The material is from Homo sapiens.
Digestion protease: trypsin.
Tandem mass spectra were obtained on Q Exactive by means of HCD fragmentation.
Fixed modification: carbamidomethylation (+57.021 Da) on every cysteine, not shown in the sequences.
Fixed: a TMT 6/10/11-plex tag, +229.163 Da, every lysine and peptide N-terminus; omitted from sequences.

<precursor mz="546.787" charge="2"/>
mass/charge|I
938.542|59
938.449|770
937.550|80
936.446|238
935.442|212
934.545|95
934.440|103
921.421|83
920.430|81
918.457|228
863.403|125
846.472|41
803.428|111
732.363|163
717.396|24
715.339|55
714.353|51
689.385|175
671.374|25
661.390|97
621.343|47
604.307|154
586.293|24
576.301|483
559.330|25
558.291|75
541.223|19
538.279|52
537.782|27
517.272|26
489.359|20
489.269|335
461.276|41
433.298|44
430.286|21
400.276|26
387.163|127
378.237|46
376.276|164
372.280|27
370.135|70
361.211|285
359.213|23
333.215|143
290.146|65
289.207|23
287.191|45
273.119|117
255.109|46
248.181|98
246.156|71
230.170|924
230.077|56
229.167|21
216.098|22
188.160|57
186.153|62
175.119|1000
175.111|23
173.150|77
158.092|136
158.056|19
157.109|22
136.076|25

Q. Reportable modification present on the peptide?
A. None to report.

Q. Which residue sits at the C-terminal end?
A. It is arginine (R).

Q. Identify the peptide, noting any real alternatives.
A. MQSLNDR, 0.99

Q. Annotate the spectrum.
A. 175.119 -> y(1), 290.146 -> y(2), 517.272 -> y(4), 604.307 -> y(5), 732.363 -> y(6), 361.211 -> b(1), 489.269 -> b(2), 576.301 -> b(3), 689.385 -> b(4), 803.428 -> b(5), 918.457 -> b(6), 157.109 -> y(1)-H2O, 158.092 -> y(1)-NH3, 273.119 -> y(2)-NH3, 387.163 -> y(3)-NH3, 586.293 -> y(5)-H2O, 714.353 -> y(6)-H2O, 715.339 -> y(6)-NH3, 558.291 -> b(3)-H2O, 671.374 -> b(4)-H2O, 333.215 -> a(1), 461.276 -> a(2), 661.390 -> a(4), 537.782 -> prec-H2O 2+, 538.279 -> prec-NH3 2+, 216.098 -> int(QS), 230.077 -> int(ND), 230.170 -> intact tag